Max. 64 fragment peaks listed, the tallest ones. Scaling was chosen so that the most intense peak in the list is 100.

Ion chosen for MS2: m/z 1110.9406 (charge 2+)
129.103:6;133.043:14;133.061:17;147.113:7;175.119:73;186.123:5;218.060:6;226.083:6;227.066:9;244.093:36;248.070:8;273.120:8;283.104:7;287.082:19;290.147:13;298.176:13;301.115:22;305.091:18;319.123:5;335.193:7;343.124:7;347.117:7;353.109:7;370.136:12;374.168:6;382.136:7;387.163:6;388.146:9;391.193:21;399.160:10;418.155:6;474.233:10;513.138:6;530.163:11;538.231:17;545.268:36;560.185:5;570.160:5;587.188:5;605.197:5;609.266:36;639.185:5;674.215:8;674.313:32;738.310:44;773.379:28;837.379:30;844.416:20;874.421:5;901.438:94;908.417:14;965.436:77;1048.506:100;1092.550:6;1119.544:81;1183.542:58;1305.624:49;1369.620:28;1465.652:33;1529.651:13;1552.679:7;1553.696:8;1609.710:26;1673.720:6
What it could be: {"DQGSC[Carbamidomethyl]GSC[Carbamidomethyl]WAFGAVEAM[Oxidation]TDR": "99%"}
Calculated monoisotopic mass: 2219.8670 Da
Precursor error: -0.2 ppm
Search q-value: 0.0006
Order not fixed by the main ion series: D1-Q2, A10-F11
Fragment assignments: 133.043 immonium C(cam) | 175.119 y1 | 218.060 internal-C[Carbamidomethyl]G | 226.083 b2-H2O | 227.066 b2-NH3 | 244.093 b2 | 248.070 internal-SC[Carbamidomethyl] | 273.120 a3 | 283.104 b3-H2O | 287.082 internal-GSC[Carbamidomethyl]-H2O | 290.147 y2 | 301.115 b3 | 305.091 internal-GSC[Carbamidomethyl] | 319.123 internal-C[Carbamidomethyl]W-CO | 347.117 internal-C[Carbamidomethyl]W | 370.136 b4-H2O | 374.168 y3-NH3 | 388.146 b4 | 391.193 y3 | 418.155 internal-C[Carbamidomethyl]WA | 474.233 y4-CH4SO | 530.163 b5-H2O | 538.231 y4 | 545.268 y5-CH4SO | 587.188 b6-H2O | 605.197 b6 | 609.266 y5 | 674.215 b7-H2O | 674.313 y6-CH4SO | 738.310 y6 | 773.379 y7-CH4SO | 837.379 y7 | 844.416 y8-CH4SO | 901.438 y9-CH4SO | 908.417 y8 | 965.436 y9 | 1048.506 y10-CH4SO | 1119.544 y11-CH4SO | 1183.542 y11 | 1305.624 y12-CH4SO | 1369.620 y12 | 1465.652 y13-CH4SO | 1529.651 y13 | 1552.679 y14-CH4SO | 1553.696 y14-CH4SO iso1 | 1609.710 y15-CH4SO | 1673.720 y15

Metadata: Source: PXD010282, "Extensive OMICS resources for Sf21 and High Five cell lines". The study's record names Spodoptera frugiperda and Trichoplusia ni. For digestion, trypsin was used. Note that fragments of known charge are reported as if singly charged.